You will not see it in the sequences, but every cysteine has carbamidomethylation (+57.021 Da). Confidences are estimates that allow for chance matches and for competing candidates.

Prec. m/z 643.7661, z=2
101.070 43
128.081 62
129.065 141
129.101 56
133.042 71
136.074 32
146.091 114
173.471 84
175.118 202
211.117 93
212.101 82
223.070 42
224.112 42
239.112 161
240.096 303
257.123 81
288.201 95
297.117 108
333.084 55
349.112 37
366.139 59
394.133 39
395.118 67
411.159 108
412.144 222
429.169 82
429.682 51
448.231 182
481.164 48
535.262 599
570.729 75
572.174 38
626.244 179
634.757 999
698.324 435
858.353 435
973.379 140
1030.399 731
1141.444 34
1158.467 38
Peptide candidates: {"QQGDCYSCLR": "confident, 99%"}
Mods: only the fixed ones; Mass error: -0.2 ppm; Bond coverage: 9 of 9; Protein: Barrier-to-autointegration factor (ROHU_020552, A0A498MYH6); Protein positions: 74-83; Neutral mass: 1285.518 Da
Assigned peaks: {"a1": 101.070, "Imm-C(cam)": 133.042, "Imm-Y": 136.074, "y1": 175.118, "b2-H2O": 239.112, "b2-NH3": 240.096, "b2": 257.123, "y2": 288.201, "b3-NH3": 297.117, "internal-GDC": 333.084, "b4-H2O": 411.159, "b4-NH3": 412.144, "b4": 429.169, "y6++": 429.682, "y3": 448.231, "y4": 535.262, "y9-H2O++": 570.729, "b5-NH3": 572.174, "p-H2O++": 634.757, "y5": 698.324, "y6": 858.353, "y7": 973.379, "y8": 1030.399, "y9": 1158.467}

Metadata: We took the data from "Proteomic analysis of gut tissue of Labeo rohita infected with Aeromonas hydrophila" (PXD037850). The sample was sourced from Labeo rohita. Digest: trypsin. Fragmentation by HCD; spectra measured on Orbitrap Fusion.